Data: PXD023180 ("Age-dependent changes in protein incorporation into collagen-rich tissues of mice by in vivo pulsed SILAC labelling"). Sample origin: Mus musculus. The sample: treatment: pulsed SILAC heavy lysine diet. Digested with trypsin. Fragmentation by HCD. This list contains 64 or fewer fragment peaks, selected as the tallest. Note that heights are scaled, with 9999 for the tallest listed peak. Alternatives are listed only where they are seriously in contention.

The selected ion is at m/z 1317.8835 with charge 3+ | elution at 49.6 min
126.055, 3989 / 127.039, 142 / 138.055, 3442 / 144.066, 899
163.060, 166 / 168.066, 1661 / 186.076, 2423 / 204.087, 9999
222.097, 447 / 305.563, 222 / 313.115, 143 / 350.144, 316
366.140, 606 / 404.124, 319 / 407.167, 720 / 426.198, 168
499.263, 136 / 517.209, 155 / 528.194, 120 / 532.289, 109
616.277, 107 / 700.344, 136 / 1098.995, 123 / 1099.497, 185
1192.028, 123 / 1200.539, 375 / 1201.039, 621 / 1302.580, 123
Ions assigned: y(4) at 532.289, b(3) at 404.124, b(4) at 517.209, b(5) at 616.277, ox HexNAc fragment at 138.055, ox HexNAc fragment at 144.066, ox HexNAc-2H2O at 168.066, ox HexNAc-H2O at 186.076, ox HexNAc at 204.087, ox HexHexNAc at 366.140, ox Hex2HexNAc at 528.194, Y0²⁺ at 1098.995, Y1²⁺ at 1200.539, Y0²⁺ 13C at 1099.497, Y1²⁺ 13C at 1201.039
Assignment: DQC[Carbamidomethyl]IVDDITYNVNDTFHK with an N-glycan of about 1753 Da, composition not settled, taking the precursor as the M+2 isotope peak (0.90)
Observed mass: 3950.629 Da